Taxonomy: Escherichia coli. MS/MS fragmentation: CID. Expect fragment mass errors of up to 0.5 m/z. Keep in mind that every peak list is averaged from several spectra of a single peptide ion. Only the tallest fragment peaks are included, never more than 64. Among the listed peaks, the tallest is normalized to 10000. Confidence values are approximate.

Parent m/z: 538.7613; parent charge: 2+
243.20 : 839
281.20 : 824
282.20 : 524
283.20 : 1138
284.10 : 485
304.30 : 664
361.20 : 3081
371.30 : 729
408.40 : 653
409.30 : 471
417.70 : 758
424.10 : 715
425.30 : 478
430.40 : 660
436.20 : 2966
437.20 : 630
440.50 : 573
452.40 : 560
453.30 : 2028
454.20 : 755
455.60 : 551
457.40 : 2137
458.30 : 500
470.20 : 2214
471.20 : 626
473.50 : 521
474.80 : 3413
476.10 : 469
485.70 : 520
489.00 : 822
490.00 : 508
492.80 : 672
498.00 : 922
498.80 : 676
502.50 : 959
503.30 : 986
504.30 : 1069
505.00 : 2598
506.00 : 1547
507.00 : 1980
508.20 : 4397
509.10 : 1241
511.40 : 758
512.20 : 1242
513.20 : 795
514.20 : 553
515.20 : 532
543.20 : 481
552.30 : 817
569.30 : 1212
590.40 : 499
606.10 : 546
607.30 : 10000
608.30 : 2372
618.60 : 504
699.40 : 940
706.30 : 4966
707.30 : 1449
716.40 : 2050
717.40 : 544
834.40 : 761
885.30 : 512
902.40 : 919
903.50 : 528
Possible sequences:
1) GANQVVM[+15.9949]GER, probability 99%
PTMs: oxidation on M7
Molecular formula: C42H73N15O16S
Cleavages seen: 7 of 9
Protein: Putative cation/proton antiporter YbaL (ybaL, P39830)
Location: 528-537
Assignments: b3 at 243.20, y3 at 361.20, b4 at 371.30, y7++ at 417.70, b5-NH3 at 453.30, b5-NH3 isotope at 454.20, b5 at 470.20, b5 isotope at 471.20, y8++ at 474.80, y4 at 508.20, y4 isotope at 509.10, b6-NH3 at 552.30, b6 at 569.30, y5 at 607.30, y5 isotope at 608.30, b7-NH3 at 699.40, y6 at 706.30, y6 isotope at 707.30, b7 at 716.40, b7 isotope at 717.40, y7 at 834.40, b9-NH3 at 885.30, b9 at 902.40, b9 isotope at 903.50